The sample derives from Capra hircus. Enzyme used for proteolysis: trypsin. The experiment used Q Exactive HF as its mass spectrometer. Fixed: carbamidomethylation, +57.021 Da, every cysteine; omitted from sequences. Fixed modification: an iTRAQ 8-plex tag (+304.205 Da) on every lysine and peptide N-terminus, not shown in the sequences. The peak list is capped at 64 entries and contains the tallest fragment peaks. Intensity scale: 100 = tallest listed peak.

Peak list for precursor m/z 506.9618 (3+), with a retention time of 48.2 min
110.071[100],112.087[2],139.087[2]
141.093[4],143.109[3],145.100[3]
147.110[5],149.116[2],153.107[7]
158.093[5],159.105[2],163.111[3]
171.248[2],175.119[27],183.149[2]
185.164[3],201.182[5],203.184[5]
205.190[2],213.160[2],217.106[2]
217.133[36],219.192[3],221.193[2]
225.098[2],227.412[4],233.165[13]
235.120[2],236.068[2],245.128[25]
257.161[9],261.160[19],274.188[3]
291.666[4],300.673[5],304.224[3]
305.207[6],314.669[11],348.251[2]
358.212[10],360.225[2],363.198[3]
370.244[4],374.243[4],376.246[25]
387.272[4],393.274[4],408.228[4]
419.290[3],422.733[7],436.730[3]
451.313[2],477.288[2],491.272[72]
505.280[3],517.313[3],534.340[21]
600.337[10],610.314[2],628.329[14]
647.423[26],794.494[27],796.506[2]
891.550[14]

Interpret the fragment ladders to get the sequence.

Neutral mass 1517.864 Da (precursor m/z 506.9618, 3+).

Beginning at water plus a proton (19.018), read the y ions from the C-terminus:
y1 175.119: +156.101 = R
y2 274.188: +99.069 = V
y3 387.272: +113.084 = L/I
y4 534.340: +147.068 = F
y5 647.423: +113.083 = L/I
y6 794.494: +147.071 = F
y7 891.550: +97.056 = P
Step from the final y ion to the whole peptide (MH+): 627.32 = a gap that this step does not resolve

The b series goes from the N-terminus, and its starting value is a proton (1.007):
b1 376.246: +375.239 = A with the terminal +304.21
b2 491.272: +115.026 = D
b3 628.329: +137.057 = H

The match is the peptide ADHPFIFLVR. Its calculated mass is 1517.866 Da. The steps do not tell L from I, so the letters chosen there are not shown by the ladders.

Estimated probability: 99%
Peak assignments: 110.07 (imm(H)) | 112.09 (imm(R-NH3)) | 158.09 (y1-NH3+) | 175.12 (y1+) | 185.16 (int LV-CO) | 213.16 (int LV) | 217.13 (int PF-CO) | 233.17 (int FI-CO) | 235.12 (int HP) | 245.13 (int PF) | 257.16 (y2-NH3+) | 261.16 (int FI) | 274.19 (y2+) | 314.67 (b3++) | 348.25 (a1+) | 358.21 (int PFI) | 360.23 (int FLV) | 363.20 (b4++) | 370.24 (y3-NH3+) | 374.24 (int IFL) | 376.25 (b1+) | 387.27 (y3+) | 408.23 (int FIF) | 436.73 (b5++) | 491.27 (b2+) | 505.28 (int PFIF) | 517.31 (y4-NH3+) | 534.34 (y4+) | 600.34 (a3+) | 628.33 (b3+) | 647.42 (y5+) | 794.49 (y6+) | 891.55 (y7+)